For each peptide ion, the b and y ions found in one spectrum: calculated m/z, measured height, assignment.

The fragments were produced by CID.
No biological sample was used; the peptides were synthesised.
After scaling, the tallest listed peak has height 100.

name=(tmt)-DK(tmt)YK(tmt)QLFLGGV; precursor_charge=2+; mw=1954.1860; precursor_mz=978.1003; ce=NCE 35
mass               Relative intensity annotation
345.197            6                  b(1)
545.845            2                  y(8)^2
627.376            2                  y(9)^2
675.921            23                 b(5)^2
702.455            3                  b(2)
732.463            45                 b(6)^2
733.424            4                  y(7)
806.005            100                y(10)^2
862.539            41                 b(8)^2
865.518            5                  b(3)
891.050            29                 b(9)^2
919.561            37                 b(10)^2
1090.682           5                  y(8)
1222.776           4                  b(4)
1253.745           3                  y(9)
1350.835           2                  b(5)
1463.919           2                  b(6)
1611.003           7                  y(10)
1781.093           2                  b(9)

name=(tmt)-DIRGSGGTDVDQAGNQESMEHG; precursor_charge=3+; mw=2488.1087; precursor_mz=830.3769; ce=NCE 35
mass               Relative intensity annotation
342.141            2                  y(3)
345.197            16                 b(1)
379.722            2                  b(5)^2
436.743            2                  b(7)^2
458.281            2                  b(2)
473.181            3                  y(4)
487.267            2                  b(8)^2
544.780            53                 b(9)^2
560.213            8                  y(5)
594.241            10                 y(11)^2
614.382            3                  b(3)
651.828            100                b(11)^2
671.404            3                  b(4)
689.256            5                  y(6)
701.289            1                  y(13)^2
715.857            33                 b(12)^2
751.376            27                 b(13)^2
758.436            3                  b(5)
779.887            11                 b(14)^2
809.326            4                  y(15)^2
815.457            1                  b(6)
817.315            2                  y(7)
836.908            7                  b(15)^2
837.837            1                  y(16)^2
900.937            15                 b(16)^2
931.357            4                  y(8)
965.459            29                 b(17)^2
973.526            1                  b(8)
988.379            19                 y(9)
1008.975           21                 b(18)^2
1059.416           9                  y(10)
1072.967           17                 y(21)^2
1074.495           15                 b(19)^2
1088.553           9                  b(9)
1139.016           81                 b(20)^2
1187.622           10                 b(10)
1302.649           13                 b(11)
1401.570           9                  y(13)
1430.707           2                  b(12)
1501.744           2                  b(13)

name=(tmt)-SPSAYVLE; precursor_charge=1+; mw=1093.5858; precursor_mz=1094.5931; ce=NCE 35
mass               Relative intensity annotation
317.202            4                  b(1)
501.287            7                  b(3)
572.324            23                 b(4)
735.387            74                 b(5)
778.398            12                 y(7)
834.456            100                b(6)
947.540            80                 b(7)

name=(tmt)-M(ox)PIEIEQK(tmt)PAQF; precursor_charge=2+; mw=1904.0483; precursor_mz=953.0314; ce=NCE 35
mass               Relative intensity annotation
377.206            31                 b(1)
462.235            20                 y(4)
587.342            6                  b(3)
716.385            19                 b(4)
722.418            86                 b(8)^2
764.932            26                 y(11)^2
770.944            3                  b(9)^2
806.463            26                 b(10)^2
819.493            23                 y(5)
829.469            15                 b(5)
870.492            89                 b(11)^2
958.512            4                  b(6)
1076.594           29                 y(7)
1086.570           10                 b(7)
1189.678           35                 y(8)
1318.720           20                 y(9)
1431.804           4                  y(10)
1443.828           16                 b(8)
1528.857           100                y(11)
1611.918           6                  b(10)

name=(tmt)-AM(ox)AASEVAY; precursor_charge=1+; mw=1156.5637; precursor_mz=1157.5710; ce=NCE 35
mass               Relative intensity annotation
448.243            3                  b(2)
519.280            5                  b(3)
590.317            11                 b(4)
677.349            9                  b(5)
806.392            61                 b(6)
905.460            100                b(7)
976.497            98                 b(8)

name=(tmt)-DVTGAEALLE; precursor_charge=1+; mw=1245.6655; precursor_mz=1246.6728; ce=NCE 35
mass               Relative intensity annotation
444.266            10                 b(2)
445.266            3                  y(4)
545.313            14                 b(3)
602.335            14                 b(4)
645.345            7                  y(6)
673.372            28                 b(5)
802.414            59                 b(6)
803.415            100                y(8)
873.452            79                 b(7)
986.536            90                 b(8)
1099.620           34                 b(9)

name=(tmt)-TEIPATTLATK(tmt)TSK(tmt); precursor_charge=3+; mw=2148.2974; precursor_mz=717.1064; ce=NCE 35
mass               Relative intensity annotation
331.218            5                  b(1)
376.276            7                  y(1)
460.260            34                 b(2)
461.310            10                 y(4)^2
463.308            10                 y(2)
511.834            11                 y(5)^2
547.353            10                 y(6)^2
564.355            15                 y(3)
573.345            32                 b(3)
603.895            5                  y(7)^2
654.419            7                  y(8)^2
670.397            2                  b(4)
704.942            9                  y(9)^2
740.461            4                  y(10)^2
741.434            4                  b(5)
788.987            100                y(11)^2
793.482            13                 b(11)^2
844.006            8                  b(12)^2
845.529            28                 y(12)^2
887.522            6                  b(13)^2
910.051            10                 y(13)^2
921.613            5                  y(4)
943.530            3                  b(7)
1022.661           8                  y(5)
1056.614           3                  b(8)
1093.698           7                  y(6)
1127.651           4                  b(9)
1206.782           2                  y(7)
1576.967           2                  y(11)

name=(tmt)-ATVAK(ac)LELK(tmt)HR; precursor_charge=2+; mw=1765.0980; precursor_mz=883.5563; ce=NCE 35
mass               Relative intensity annotation
301.207            19                 b(1)
312.178            7                  y(2)
402.255            28                 b(2)
501.323            32                 b(3)
572.361            36                 b(4)
597.880            4                  y(7)^2
633.398            6                  y(8)^2
669.436            28                 y(3)
682.932            6                  y(9)^2
727.971            34                 b(9)^2
733.456            25                 y(10)^2
742.466            58                 b(5)
782.520            89                 y(4)
796.500            47                 b(10)^2
855.550            100                b(6)
911.562            40                 y(5)
984.593            67                 b(7)
1024.646           47                 y(6)
1097.677           18                 b(8)
1194.752           39                 y(7)
1265.789           58                 y(8)
1364.858           23                 y(9)
1454.935           22                 b(9)
1465.905           27                 y(10)
1591.994           45                 b(10)

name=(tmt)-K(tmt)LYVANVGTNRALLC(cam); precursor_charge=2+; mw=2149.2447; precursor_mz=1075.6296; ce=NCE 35
mass               Relative intensity annotation
559.293            7                  y(10)^2
587.428            26                 b(1)
594.811            1                  y(11)^2
623.900            5                  b(7)^2
632.355            3                  y(5)
644.346            2                  y(12)^2
652.411            1                  b(8)^2
700.512            11                 b(2)
702.934            3                  b(9)^2
746.398            2                  y(6)
759.956            4                  b(10)^2
782.419            5                  y(14)^2
838.006            24                 b(11)^2
847.445            6                  y(7)
863.576            22                 b(3)
873.525            18                 b(12)^2
904.467            16                 y(8)
930.067            39                 b(13)^2
962.644            22                 b(4)
986.609            100                b(14)^2
1003.535           10                 y(9)
1033.681           18                 b(5)
1117.578           9                  y(10)
1147.724           15                 b(6)
1188.615           19                 y(11)
1246.792           11                 b(7)
1287.684           14                 y(12)
1303.814           5                  b(8)
1404.861           3                  b(9)
1450.747           17                 y(13)
1518.904           4                  b(10)
1563.831           22                 y(14)
1675.005           1                  b(11)

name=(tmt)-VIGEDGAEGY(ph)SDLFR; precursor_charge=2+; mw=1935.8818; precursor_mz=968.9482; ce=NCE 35
mass               Relative intensity annotation
322.187            3                  y(2)
329.239            12                 b(1)
435.271            22                 y(3)
442.323            15                 b(2)
469.194            2                  y(7)^2
499.344            11                 b(3)
533.716            4                  y(8)^2
550.298            2                  y(4)
569.234            2                  y(9)^2
597.745            1                  y(10)^2
628.387            18                 b(4)
637.330            5                  y(5)
719.780            12                 y(12)^2
743.414            100                b(5)
748.290            4                  y(13)^2
800.435            11                 b(6)
804.833            7                  y(14)^2
871.472            13                 b(7)
880.360            12                 y(6)
937.382            94                 y(7)
1000.515           24                 b(8)
1057.536           5                  b(9)
1066.424           5                  y(8)
1137.461           7                  y(9)
1194.483           93                 y(10)
1300.566           5                  b(10)
1309.510           12                 y(11)
1387.598           1                  b(11)
1438.552           2                  y(12)
1495.574           14                 y(13)
1502.625           23                 b(12)
1608.658           12                 y(14)
1615.709           3                  b(13)
1762.777           10                 b(14)

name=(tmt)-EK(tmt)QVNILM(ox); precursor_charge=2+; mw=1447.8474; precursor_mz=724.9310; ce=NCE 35
mass               Relative intensity annotation
279.137            2                  y(2)
359.213            1                  b(1)
472.302            3                  b(4)^2
506.264            1                  y(4)
529.324            21                 b(5)^2
585.866            45                 b(6)^2
605.333            1                  y(5)
642.408            100                b(7)^2
844.529            2                  b(3)
943.598            4                  b(4)
1057.641           4                  b(5)
1090.649           2                  y(7)
1170.725           5                  b(6)
1283.809           3                  b(7)

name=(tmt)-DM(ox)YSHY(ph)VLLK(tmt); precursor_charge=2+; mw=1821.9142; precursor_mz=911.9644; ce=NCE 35
mass               Relative intensity annotation
345.197            4                  b(1)
376.276            9                  y(1)
472.775            1                  y(5)^2
489.360            4                  y(2)
492.233            1                  b(2)
602.444            4                  y(3)
655.296            2                  b(3)
701.512            3                  y(4)
724.330            1                  b(9)^2
739.869            3                  y(9)^2
742.328            2                  b(4)
879.387            100                b(5)
944.542            3                  y(5)
1081.601           3                  y(6)
1122.417           2                  b(6)
1168.633           4                  y(7)
1331.696           2                  y(8)
1334.569           2                  b(8)
1447.653           5                  b(9)
1478.732           2                  y(9)